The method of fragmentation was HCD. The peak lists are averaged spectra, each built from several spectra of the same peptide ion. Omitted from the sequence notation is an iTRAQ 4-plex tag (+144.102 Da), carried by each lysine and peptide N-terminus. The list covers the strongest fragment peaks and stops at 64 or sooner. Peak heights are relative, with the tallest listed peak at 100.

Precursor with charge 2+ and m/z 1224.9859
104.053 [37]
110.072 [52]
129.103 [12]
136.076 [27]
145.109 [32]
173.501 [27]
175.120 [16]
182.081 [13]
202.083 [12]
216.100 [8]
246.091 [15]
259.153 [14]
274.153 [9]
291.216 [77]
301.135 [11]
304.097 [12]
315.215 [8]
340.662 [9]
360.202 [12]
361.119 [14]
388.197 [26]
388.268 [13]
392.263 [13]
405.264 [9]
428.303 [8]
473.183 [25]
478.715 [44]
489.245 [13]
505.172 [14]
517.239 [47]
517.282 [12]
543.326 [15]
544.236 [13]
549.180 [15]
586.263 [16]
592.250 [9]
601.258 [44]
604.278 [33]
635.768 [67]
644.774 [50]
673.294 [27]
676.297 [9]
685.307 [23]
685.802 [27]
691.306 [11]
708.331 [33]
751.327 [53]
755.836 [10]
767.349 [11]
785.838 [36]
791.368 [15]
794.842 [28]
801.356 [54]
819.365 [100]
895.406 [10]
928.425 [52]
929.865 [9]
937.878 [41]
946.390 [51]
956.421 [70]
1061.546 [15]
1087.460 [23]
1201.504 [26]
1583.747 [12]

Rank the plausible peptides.
- NEESSQHMNSVNSMGDMGGMY (very high)

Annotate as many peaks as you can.
819.365,b6
956.421,b7
635.768,b10-18(2+)
801.356,b6-18
751.327,b12(2+)
928.425,a7
110.072,imm H
946.390,b16(2+)
644.774,b10(2+)
517.239,b3
937.878,b16-17(2+)
104.053,imm M
785.838,b13-18(2+)
604.278,b4
145.109,intact tag
794.842,b13(2+)
685.802,b11-17(2+)
673.294,b5-18
136.076,imm Y
1201.504,b9
388.197,b2
1087.460,b8
685.307,b11-18(2+)
586.263,b4-18
246.091,MN internal
791.368,a6
361.119,GDMG internal
259.153,b1
489.245,a3
182.081,y1
202.083,NS internal
360.202,a2
304.097,MGD internal
691.306,b5
216.100,SQ internal

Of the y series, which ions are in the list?
y1.